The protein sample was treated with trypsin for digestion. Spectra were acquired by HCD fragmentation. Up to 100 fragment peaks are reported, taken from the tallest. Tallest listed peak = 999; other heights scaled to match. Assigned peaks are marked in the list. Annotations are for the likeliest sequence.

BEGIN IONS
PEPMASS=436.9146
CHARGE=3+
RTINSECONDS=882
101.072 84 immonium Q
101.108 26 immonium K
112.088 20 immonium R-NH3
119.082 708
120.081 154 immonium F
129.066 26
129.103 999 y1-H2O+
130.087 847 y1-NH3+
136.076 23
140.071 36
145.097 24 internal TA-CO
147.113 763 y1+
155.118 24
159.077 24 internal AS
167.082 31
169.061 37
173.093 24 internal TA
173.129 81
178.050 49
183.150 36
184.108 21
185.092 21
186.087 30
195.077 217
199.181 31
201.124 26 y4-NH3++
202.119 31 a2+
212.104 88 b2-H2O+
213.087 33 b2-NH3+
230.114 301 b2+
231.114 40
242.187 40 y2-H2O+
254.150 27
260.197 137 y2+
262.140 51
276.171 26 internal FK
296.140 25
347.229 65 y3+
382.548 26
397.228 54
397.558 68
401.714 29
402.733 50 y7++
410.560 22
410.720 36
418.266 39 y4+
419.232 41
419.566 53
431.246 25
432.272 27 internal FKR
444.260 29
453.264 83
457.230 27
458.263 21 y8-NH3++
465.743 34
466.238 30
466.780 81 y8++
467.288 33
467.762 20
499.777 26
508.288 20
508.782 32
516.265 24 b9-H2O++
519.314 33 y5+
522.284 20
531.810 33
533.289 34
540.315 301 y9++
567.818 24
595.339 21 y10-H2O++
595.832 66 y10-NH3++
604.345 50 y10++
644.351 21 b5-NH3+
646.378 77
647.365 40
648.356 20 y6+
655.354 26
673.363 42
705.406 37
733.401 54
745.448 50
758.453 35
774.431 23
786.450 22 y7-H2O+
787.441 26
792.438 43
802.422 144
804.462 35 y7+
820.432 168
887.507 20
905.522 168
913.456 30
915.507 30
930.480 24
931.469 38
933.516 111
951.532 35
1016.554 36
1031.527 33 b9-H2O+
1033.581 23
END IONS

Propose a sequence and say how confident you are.
TQFKRETASLK (99%)

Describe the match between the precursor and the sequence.
The error is +1.7 ppm relative to the theoretical m/z of 436.9139.

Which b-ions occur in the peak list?
b2.